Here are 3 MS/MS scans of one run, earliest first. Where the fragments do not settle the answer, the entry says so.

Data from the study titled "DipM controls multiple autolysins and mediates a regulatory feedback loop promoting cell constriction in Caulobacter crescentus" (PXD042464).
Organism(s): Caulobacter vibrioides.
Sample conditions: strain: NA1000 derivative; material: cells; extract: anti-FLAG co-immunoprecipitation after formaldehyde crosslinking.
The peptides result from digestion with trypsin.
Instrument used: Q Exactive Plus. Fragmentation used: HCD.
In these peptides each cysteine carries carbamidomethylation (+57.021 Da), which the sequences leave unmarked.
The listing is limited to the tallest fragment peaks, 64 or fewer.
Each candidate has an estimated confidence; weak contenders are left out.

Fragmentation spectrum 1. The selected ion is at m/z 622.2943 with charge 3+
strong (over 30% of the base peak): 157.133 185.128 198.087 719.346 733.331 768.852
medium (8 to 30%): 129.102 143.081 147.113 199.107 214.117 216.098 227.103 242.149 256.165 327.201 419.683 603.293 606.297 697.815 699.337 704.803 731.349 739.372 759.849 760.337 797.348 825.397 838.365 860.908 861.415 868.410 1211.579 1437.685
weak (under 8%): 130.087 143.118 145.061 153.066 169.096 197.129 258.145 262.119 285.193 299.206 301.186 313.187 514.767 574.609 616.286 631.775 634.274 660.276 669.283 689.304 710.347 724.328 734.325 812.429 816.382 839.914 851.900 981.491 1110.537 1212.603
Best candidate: GSALAAVEGRDPQIGEEK and a calcium ion in place of two protons (+37.947 Da), position not fixed by the fragments
Confidence: 40%
Could also be: nothing close
Annotation:
mz,ion
129.102,y(1)-H2O
130.087,y(1)-NH3
143.081,int. AA
145.061,b(2)
147.113,y(1)
157.133,int. AL-CO
185.128,int. AL
198.087,b(3)-H2O
216.098,b(3)
242.149,int. QI
256.165,int. ALA
258.145,y(2)-H2O
327.201,int. ALAA
419.683,y(7) 2+
616.286,precursor-H2O 3+
689.304,y(12)-NH3 2+
697.815,y(12) 2+
724.328,y(13)-H2O 2+
733.331,y(13) 2+
759.849,y(14)-H2O 2+
760.337,y(14)-NH3 2+
768.852,y(14) 2+
816.382,y(15)-H2O 2+
825.397,y(15) 2+
838.365,y(7)
851.900,y(16)-H2O 2+
860.908,y(16) 2+
861.415,y(16) 2+ iso1

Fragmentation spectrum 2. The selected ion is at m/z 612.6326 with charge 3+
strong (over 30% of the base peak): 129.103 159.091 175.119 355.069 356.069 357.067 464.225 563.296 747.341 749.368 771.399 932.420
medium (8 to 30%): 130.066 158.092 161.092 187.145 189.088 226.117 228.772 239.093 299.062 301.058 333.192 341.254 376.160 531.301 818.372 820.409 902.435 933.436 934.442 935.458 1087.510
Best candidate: KIVSDGNGMNAWVAW[+31.9898]R
Confidence: 90%
Could also be: nothing close
Annotation:
mz,ion
158.092,y(1)-NH3
159.091,W immonium
175.119,y(1)
341.254,b(3)
376.160,y(2)-NH3
464.225,y(3)
563.296,y(4)
749.368,y(5)
771.399,b(8)
820.409,y(6)
902.435,b(9)
934.442,y(7)
1087.510,b(11)

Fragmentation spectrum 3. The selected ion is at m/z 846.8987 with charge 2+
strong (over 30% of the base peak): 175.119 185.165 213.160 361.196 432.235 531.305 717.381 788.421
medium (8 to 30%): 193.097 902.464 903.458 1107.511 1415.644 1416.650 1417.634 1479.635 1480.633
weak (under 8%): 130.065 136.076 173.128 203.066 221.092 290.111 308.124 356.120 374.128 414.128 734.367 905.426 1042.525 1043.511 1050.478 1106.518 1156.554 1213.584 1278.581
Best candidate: IVSDGN[+0.9840]GM[+15.9949]NAWVAWR
Confidence: 50%
Could also be: IVSDGNGM[+15.9949]N[+0.9840]AWVAWR (35%); IVSDGNGM[+15.9949]NAWVAWR via the M+1 peak (5%)
Annotation (first sequence):
mz,ion
175.119,y(1)
185.165,a(2)
203.066,int. SD
213.160,b(2)
361.196,y(2)
432.235,y(3)
531.305,y(4)
717.381,y(5)
788.421,y(6)
902.464,y(7)
1042.525,y(9)-CH4SO
1106.518,y(9)
1278.581,y(11)
1480.633,y(13)